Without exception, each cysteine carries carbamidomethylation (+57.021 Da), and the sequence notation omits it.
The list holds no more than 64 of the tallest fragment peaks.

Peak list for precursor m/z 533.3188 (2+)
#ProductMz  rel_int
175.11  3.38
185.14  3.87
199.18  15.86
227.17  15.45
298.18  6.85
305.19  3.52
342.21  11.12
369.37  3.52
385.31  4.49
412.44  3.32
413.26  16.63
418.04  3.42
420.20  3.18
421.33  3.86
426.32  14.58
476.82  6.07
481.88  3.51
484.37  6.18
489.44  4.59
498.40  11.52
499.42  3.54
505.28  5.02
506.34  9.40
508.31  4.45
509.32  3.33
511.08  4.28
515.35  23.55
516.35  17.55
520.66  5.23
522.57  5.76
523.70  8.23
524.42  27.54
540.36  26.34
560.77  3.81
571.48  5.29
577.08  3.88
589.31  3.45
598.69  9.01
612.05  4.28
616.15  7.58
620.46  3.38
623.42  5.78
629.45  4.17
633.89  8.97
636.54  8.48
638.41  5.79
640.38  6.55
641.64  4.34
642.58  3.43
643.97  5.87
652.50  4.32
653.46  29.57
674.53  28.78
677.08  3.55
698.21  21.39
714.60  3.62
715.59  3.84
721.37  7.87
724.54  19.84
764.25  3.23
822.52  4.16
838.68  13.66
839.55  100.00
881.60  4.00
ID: LLDALNGAIR[+10.0083] (prob. 0.99)
PTMs: a heavy SILAC label on R10; Elemental formula: C40[13C]6H82N10[15N]4O14; Precursor error: +1.2 ppm; Bonds covered: 9 of 9; Protein's organism: Staphylococcus aureus; Precursor neutral mass: 1064.623 Da; Stretches of unproven order: none
Fragment annotation: 185.14 y1 | 199.18 a2 | 227.17 b2 | 298.18 y2 | 342.21 b3 | 369.37 y3 | 385.31 a4 | 413.26 b4 | 426.32 y4 | 476.82 y9^2+ | 498.40 a5 | 508.31 b5-H2O | 524.42 prec-H2O^2+ | 540.36 y5 | 623.42 b6-NH3 | 640.38 b6 | 653.46 y6 | 724.54 y7 | 822.52 y8-NH3 | 839.55 y8 | 881.60 b9

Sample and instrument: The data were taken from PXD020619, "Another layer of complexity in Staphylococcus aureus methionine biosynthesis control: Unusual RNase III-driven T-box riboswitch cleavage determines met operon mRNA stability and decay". Organism of origin: Staphylococcus aureus subsp. aureus str. Newman. Digestion of the proteins employed trypsin. Ion dissociation was performed by CID. Fragment masses are of low resolution, good to about 0.5 m/z.